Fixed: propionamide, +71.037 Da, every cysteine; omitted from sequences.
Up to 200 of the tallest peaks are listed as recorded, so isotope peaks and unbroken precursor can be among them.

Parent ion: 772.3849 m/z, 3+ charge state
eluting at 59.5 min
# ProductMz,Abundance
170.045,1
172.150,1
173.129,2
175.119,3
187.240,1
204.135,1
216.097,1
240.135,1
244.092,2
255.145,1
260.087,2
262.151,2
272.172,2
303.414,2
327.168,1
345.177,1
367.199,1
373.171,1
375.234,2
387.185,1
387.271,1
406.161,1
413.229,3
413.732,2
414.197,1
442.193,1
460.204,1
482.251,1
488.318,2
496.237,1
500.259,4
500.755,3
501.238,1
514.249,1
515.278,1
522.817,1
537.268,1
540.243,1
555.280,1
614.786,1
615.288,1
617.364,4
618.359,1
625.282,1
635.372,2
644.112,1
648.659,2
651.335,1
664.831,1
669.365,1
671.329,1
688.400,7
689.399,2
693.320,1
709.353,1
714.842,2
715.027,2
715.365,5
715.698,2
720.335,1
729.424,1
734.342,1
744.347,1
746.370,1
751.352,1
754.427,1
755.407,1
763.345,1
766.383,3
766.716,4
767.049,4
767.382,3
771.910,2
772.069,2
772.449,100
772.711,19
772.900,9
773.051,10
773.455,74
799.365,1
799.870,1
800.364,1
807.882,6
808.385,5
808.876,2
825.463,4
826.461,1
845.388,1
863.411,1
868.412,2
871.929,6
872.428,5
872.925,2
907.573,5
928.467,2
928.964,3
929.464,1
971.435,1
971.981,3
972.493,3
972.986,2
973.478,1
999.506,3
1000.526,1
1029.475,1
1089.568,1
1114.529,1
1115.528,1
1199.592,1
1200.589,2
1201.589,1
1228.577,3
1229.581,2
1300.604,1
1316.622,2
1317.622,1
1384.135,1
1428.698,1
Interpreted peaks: 175.12 -> y1 +R, 262.15 -> y2 +S, 375.23 -> y3 +I, 488.32 -> y4 +I, 617.36 -> y5 +E, 688.40 -> y6 +A, 825.46 -> y7 +H, 413.23 -> y7++, 999.51 -> y8 +C, 500.26 -> y8++, 1114.53 -> y9 +D, 1228.58 -> y10 +N, 614.79 -> y10++, 1428.70 -> y12 +TV, 714.84 -> y12++, 807.88 -> y14++ +GE, 871.93 -> y15++ +K, 928.47 -> y16++ +L, 971.98 -> y17++ +S, 715.03 -> y19+++ +SL, 260.09 -> b3 +GDS, 373.17 -> b4 +L, 460.20 -> b5 +S, 1316.62 -> b13, 799.37 -> y14-NH3++, 863.41 -> y15-NH3++, 442.19 -> b5-H2O, 555.28 -> b6-H2O, 345.18 -> a4, 766.38 -> parent-H2O+++, 387.19 -> int. GETV, 413.73 -> y7++ isotope, 615.29 -> y10++ isotope, 689.40 -> y6 isotope, 766.72 -> parent-H2O+++ isotope, 767.05 -> parent-H2O+++ 2nd isotope, 767.38 -> parent-H2O+++ 3rd isotope, 799.87 -> y14-NH3++ isotope, 800.36 -> y14-NH3++ 2nd isotope, 808.39 -> y14++ isotope, 826.46 -> y7 isotope, 872.43 -> y15++ isotope, 872.93 -> y15++ 2nd isotope, 928.96 -> y16++ isotope, 929.46 -> y16++ 2nd isotope, 1115.53 -> y9 isotope, 1229.58 -> y10 isotope, 1317.62 -> b13 isotope
Candidates, best first:
- GDSLSLKGETVNDCHAEIISR, 0.99
Modified residues: only the fixed ones
Calculated mass: 2314.1223 Da
Error: +4.6 ppm
Cleavages seen: 17 of 20
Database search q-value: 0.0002
Source protein: Double-stranded RNA-specific adenosine deaminase (ADAR, P55265)
Order taken from the database: G1-D2, G8-E9, T10-V11

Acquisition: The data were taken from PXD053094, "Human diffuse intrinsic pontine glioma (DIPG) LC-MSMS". The biological source of the sample is Homo sapiens. Recorded for this sample: material: anti-Flag immunoprecipitate from whole-cell lysate; extract: Flag affinity pull-down, SDS-PAGE gel bands. The proteins were cleaved with trypsin. Peptides were fragmented with HCD and the spectra were recorded on Q Exactive HF.